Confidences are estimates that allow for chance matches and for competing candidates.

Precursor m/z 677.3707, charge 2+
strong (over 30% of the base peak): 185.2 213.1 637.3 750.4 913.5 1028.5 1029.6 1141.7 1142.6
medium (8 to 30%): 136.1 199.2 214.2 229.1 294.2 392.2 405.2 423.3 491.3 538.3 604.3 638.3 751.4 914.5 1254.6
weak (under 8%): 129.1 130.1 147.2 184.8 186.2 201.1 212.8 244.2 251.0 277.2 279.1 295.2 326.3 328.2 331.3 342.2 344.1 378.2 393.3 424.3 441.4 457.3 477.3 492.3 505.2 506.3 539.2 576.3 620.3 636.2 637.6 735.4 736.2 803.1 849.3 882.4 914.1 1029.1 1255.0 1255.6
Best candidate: VLIDYIVDEFK
Confidence: very strong, 99%
Formula: C65H100N12O19
Theoretical neutral mass: 1352.7228 Da
Matched intensity: 70%
Bond coverage: 9 of 10
Protein: Chaperone protein DnaK (dnaK, A9A135)
Residues: 211-221
Observed mass: 1352.727 Da
Residues the ladder does not order: D8-E9
Fragment assignments:
129.1	y1-H2O+
136.1	imm. Y
147.2	y1+
185.2	a2+
213.1	b2+
277.2	y2-NH3+
294.2	y2+
326.3	b3+
405.2	y3-H2O+
423.3	y3+ or b4-H2O+
441.4	b4+
457.3	y7++
538.3	y4+
539.2	y4+ 13C
604.3	b5+
620.3	y5-NH3+
637.3	y5+
750.4	y6+
751.4	y6+ 13C
913.5	y7+
1028.5	y8+
1141.7	y9+
1142.6	y9+ 13C
1254.6	y10+

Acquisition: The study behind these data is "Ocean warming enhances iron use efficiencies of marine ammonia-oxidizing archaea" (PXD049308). The sample analysed here came from Nitrosopumilus maritimus SCM1. Conditions of this sample: strain: SCM1; material: whole cells; medium: trace metal clean medium with 1 mM ammonia. Peptides were generated by digestion with trypsin. Which instrument? Orbitrap Fusion. Fragment m/z values are accurate only to about 0.5.